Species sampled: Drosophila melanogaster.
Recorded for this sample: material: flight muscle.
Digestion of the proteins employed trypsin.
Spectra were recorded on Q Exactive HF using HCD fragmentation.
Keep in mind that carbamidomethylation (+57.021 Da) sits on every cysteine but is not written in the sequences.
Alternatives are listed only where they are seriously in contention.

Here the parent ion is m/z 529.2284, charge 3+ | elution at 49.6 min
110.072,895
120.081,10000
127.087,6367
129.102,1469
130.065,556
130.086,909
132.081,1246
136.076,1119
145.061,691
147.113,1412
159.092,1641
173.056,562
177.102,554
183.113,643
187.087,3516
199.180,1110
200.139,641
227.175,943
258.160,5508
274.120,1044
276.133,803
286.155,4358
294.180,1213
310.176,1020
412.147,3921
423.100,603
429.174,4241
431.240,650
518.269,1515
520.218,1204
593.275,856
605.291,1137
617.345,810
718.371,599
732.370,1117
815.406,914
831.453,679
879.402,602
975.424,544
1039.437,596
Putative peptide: DGFQVCM[Oxidation]DVSHFK
Confidence: 0.99
Alternative assignments: none found
Formula: C68H100N18O22S2; Intensity explained: 37%; Backbone bonds with an ion: 9 of 12; Source protein: Heat shock protein 23 (Hsp23, P02516); Order not shown by the fragments: D1-G2, F3-V5
Peak labels: 110.072 [imm H], 120.081 [imm F], 129.102 [y1-H2O], 130.086 [y1-NH3], 145.061 [a2], 147.113 [y1], 173.056 [b2], 294.180 [y2], 423.100 [int. CM[Oxidation]D], 431.240 [y3], 518.269 [y4], 520.218 [y8 2+], 617.345 [y5], 732.370 [y6], 815.406 [y7-CH4SO], 879.402 [y7], 1039.437 [y8]